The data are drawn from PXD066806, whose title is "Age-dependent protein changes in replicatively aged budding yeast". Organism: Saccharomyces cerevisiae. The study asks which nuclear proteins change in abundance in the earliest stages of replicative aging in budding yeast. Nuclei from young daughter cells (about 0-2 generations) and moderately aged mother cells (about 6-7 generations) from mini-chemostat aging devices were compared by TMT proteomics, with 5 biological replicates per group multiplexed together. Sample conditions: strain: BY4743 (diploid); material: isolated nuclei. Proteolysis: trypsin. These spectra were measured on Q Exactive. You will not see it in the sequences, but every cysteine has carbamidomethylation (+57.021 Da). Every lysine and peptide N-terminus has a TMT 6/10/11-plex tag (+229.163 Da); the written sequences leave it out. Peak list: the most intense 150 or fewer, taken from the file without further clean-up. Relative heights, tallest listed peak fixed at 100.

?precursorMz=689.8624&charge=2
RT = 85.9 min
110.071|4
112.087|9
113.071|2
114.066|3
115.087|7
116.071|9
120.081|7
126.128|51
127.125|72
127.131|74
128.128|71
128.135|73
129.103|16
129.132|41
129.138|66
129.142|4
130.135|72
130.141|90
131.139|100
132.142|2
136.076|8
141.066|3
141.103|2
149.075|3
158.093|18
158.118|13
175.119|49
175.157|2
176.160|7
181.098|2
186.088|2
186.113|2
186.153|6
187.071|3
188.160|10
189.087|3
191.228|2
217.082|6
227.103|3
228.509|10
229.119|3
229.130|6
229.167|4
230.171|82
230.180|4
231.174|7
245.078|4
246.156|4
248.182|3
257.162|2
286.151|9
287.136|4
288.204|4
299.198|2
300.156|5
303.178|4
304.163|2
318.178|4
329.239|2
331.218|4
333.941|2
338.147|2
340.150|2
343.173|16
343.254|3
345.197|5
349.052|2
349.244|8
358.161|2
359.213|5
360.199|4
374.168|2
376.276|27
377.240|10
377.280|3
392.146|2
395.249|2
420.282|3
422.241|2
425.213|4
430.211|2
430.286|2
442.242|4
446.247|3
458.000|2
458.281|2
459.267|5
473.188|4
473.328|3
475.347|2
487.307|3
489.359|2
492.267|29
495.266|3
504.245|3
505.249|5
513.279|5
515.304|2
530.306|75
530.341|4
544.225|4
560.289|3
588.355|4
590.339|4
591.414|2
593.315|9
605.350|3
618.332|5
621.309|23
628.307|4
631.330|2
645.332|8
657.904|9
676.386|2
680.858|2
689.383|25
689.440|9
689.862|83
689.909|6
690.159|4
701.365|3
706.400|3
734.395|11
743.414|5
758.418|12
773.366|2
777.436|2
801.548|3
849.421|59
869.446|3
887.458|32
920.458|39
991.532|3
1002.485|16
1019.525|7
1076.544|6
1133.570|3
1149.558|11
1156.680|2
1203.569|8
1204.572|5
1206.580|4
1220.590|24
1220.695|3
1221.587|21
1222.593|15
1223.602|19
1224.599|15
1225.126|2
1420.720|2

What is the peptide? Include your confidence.
FDEIDAVGGAR
Probability correct: 99%

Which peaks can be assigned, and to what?
175.119 -> y1, 246.156 -> y2, 303.178 -> y3, 360.199 -> y4, 459.267 -> y5, 530.306 -> y6, 645.332 -> y7, 758.418 -> y8, 887.458 -> y9, 1002.485 -> y10, 377.240 -> b1, 492.267 -> b2, 621.309 -> b3, 734.395 -> b4, 849.421 -> b5, 920.458 -> b6, 1019.525 -> b7, 1076.544 -> b8, 1133.570 -> b9, 158.093 -> y1-NH3, 229.130 -> y2-NH3, 286.151 -> y3-NH3, 343.173 -> y4-NH3, 442.242 -> y5-NH3, 513.279 -> y6-NH3, 628.307 -> y7-NH3, 869.446 -> y9-H2O, 349.244 -> a1, 593.315 -> a3, 706.400 -> a4, 991.532 -> a7, 680.858 -> precursor-H2O^2, 689.862 -> precursor^2, 186.088 -> int(GGA), 187.071 -> int(DA), 217.082 -> int(DE-CO), 229.119 -> int(ID), 245.078 -> int(DE), 300.156 -> int(IDA), 340.150 -> int(DEI-H2O), 358.161 -> int(DEI), 473.188 -> int(DEID), 112.087 -> immonium R-NH3, 120.081 -> immonium F, 230.171 -> whole tag, 126.128 -> reporter, 127.125 -> reporter, 127.131 -> reporter, 128.128 -> reporter, 128.135 -> reporter, 129.132 -> reporter, 129.138 -> reporter, 129.142 -> reporter, 130.135 -> reporter, 130.141 -> reporter, 131.139 -> reporter, 132.142 -> reporter+i, 231.174 -> whole tag+i